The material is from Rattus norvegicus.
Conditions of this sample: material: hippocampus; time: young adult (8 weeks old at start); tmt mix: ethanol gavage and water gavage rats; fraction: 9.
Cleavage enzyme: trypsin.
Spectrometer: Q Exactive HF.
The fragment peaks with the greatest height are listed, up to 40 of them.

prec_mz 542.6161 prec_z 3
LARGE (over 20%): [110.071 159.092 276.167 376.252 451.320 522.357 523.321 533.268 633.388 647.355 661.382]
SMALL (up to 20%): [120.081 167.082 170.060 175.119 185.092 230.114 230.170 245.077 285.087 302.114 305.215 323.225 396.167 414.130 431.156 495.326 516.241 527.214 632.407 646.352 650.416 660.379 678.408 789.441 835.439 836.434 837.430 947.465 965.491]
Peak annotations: 451.320 is y1+, 522.357 is y2+, 650.416 is y3+, 302.114 is b2+, 431.156 is b3+, 632.407 is y3-H2O+, 633.388 is y3-NH3+, 159.092 is imm. W, 305.215 is tag ion
Best match: WDELETTTQAK[+304.2071] [99%]
PTMs: a TMTpro tag on K11
Elemental formula: C65[13C]7H113N15[15N]2O25
Monoisotopic mass: 1624.8269 Da
Error: -0.3 ppm
Share of listed intensity explained: 32%
Cleavages seen: 5 of 10
Precursor neutral mass: 1624.826 Da
Order not fixed by the main ion series: W1-D2, L4-T8